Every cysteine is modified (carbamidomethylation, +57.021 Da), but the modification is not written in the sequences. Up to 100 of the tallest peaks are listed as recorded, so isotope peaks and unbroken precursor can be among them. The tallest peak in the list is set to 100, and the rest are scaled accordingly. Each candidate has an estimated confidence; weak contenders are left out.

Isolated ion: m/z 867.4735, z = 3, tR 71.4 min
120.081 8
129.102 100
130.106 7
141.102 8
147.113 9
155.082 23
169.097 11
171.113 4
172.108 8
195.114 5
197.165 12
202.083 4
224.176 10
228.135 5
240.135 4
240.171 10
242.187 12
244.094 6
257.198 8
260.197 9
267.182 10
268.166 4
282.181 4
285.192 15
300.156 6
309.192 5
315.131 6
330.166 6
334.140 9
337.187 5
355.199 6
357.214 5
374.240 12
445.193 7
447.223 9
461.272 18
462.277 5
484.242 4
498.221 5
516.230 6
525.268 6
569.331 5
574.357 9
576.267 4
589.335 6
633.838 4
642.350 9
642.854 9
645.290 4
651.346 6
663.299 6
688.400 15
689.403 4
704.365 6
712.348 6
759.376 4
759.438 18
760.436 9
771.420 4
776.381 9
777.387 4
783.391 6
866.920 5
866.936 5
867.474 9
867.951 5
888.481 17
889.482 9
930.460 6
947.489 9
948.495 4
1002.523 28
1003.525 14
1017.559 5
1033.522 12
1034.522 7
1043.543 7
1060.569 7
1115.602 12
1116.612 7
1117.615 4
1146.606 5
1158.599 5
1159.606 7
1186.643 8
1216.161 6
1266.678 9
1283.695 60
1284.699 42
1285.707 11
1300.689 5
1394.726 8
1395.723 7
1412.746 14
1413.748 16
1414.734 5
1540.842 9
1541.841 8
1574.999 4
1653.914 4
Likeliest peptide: [+43.0058]-KISELDAFLKEPALNEANLSNLK
Match confidence: almost certain, 99%
Theoretical neutral mass: 2599.3857 Da
Mass error: +5.0 ppm
Bonds covered: 17 of 22
Source protein: Proteasome activator complex subunit 1 (PSME1, Q06323)
Residues: 36-58
Protein's organism: Homo sapiens
Precursor neutral mass: 2599.399 Da
Order not shown by the fragments: S3-F8
Marked peaks: 147.11 (y(1)) | 260.20 (y(2)) | 374.24 (y(3)) | 461.27 (y(4)) | 574.36 (y(5)) | 688.40 (y(6)) | 759.44 (y(7)) | 888.48 (y(8)) | 1002.52 (y(9)) | 1115.60 (y(10)) | 1186.64 (y(11)) | 1283.70 (y(12)) | 642.35 (y(12)^2+) | 1412.75 (y(13)) | 1540.84 (y(14)) | 1653.91 (y(15)) | 1158.60 (y(21)^2+) | 172.11 (b(1)) | 285.19 (b(2)) | 947.49 (b(8)) | 1060.57 (b(9)) | 129.10 (y(1)-H2O) | 242.19 (y(2)-H2O) | 357.21 (y(3)-NH3) | 1266.68 (y(12)-NH3) | 633.84 (y(12)-NH3^2+) | 1394.73 (y(13)-H2O) | 267.18 (b(2)-H2O) | 268.17 (b(2)-NH3) | 355.20 (b(3)-NH3) | 484.24 (b(4)-NH3) | 712.35 (b(6)-NH3) | 783.39 (b(7)-NH3) | 930.46 (b(8)-NH3) | 1043.54 (b(9)-NH3) | 1300.69 (b(11)-NH3) | 257.20 (a(2)) | 867.47 (precursor^3+) | 141.10 (int(PA-CO)) | 169.10 (int(PA)) | 202.08 (int(SN)) | 228.14 (int(LN)) | 244.09 (int(NE)) | 282.18 (int(PAL)) | 300.16 (int(LDA)) | 315.13 (int(NEA)) | 330.17 (int(ISE)) | 334.14 (int(DAF)) | 445.19 (int(SELD)) | 447.22 (int(LDAF)) | 525.27 (int(PALNE)) | 120.08 (imm. F) | 130.11 (y(1)-H2O iso1) | 462.28 (y(4) iso1) | 642.85 (y(12)^2+ iso1) | 689.40 (y(6) iso1) | 760.44 (y(7) iso1) | 889.48 (y(8) iso1) | 948.50 (b(8) iso1) | 1003.53 (y(9) iso1) | 1116.61 (y(10) iso1) | 1117.62 (y(10) iso2) | 1284.70 (y(12) iso1) | 1285.71 (y(12) iso2) | 1395.72 (y(13)-H2O iso1) | 1413.75 (y(13) iso1) | 1541.84 (y(14) iso1)

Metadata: The sample was taken from Homo sapiens. Conditions of this sample: clinical group: histologically normal; time: adult; material: natural killer cells; extract: basic reversed-phase peptide fractionation; method: basic reversed-phase fractionation, LTQ Orbitrap Elite; fraction: 16. Cleaved with trypsin. Fragmentation = HCD.